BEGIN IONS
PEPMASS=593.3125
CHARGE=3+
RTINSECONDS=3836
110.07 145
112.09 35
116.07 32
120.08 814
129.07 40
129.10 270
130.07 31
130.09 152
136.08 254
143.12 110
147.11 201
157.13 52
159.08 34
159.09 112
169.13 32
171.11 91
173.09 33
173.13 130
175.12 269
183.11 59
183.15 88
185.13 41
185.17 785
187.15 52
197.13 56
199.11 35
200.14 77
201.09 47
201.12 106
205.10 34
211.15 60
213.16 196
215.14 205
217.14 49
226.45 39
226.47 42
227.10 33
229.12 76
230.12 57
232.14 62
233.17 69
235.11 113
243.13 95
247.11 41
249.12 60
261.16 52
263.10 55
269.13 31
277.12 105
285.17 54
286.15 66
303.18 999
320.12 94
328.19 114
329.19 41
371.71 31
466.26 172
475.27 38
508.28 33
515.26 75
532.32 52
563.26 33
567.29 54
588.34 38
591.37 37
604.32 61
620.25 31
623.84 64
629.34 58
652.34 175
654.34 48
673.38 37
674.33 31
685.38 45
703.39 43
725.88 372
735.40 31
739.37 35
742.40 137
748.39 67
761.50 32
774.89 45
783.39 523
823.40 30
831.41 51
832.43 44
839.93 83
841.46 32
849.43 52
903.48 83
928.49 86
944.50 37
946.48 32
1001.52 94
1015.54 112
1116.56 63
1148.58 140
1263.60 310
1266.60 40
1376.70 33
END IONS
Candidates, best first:
1. VIDFGLSDFIRPDQR (confidence 0.99)
Mods: none | Theoretical neutral mass: 1776.9159 Da | Cleavages seen: 10 of 14 | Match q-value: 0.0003 | Precursor neutral mass: 1776.916 Da | Order taken from the database: S7-D8, F9-R11, P12-D13
Fragment annotation: y1 (175.12), y2 (303.18), y4 (515.26), y7++ (466.26), y9++ (567.29), y10++ (623.84), y11++ (652.34), y12++ (725.88), y13++ (783.39), y14++ (839.93), b2 (213.16), b3 (328.19), y2-H2O (285.17), y2-NH3 (286.15), y4-H2O++ (249.12), y5-NH3 (654.34), y9-NH3 (1116.56), y13-NH3++ (774.89), y14-NH3++ (831.41), a2 (185.17), internal GL-CO (143.12), internal GL (171.11), internal LS-CO (173.13), internal LS-H2O (183.11), internal LS (201.12), internal FG (205.10), internal ID (229.12), internal FI-CO (233.17), internal DF-CO (235.11), internal FI (261.16), internal DF (263.10), internal DFG (320.12), immonium R-NH3 (112.09), immonium F (120.08)

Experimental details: The protease here was trypsin. Tandem mass spectra were obtained by HCD.